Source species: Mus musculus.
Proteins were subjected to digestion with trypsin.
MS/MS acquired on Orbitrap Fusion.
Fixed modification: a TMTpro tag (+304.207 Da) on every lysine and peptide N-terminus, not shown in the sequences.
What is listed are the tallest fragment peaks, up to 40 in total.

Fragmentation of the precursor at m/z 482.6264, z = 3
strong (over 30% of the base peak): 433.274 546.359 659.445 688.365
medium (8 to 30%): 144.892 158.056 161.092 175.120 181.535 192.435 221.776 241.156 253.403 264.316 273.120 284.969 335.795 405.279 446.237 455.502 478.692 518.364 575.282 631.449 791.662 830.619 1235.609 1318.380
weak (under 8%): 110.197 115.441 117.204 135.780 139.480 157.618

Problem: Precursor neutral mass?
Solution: 1444.857 Da. Working: subtract the proton mass 1.00728 from the m/z, then multiply by 3.

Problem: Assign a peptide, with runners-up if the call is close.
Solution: GALIVLEGVDR (very strong)

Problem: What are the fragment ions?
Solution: 175.12: y1, 273.12: y2-NH3, 405.28: a2, 433.27: b2, 446.24: y4, 518.36: a3, 546.36: b3, 575.28: y5, 631.45: a4, 659.45: b4, 688.37: y6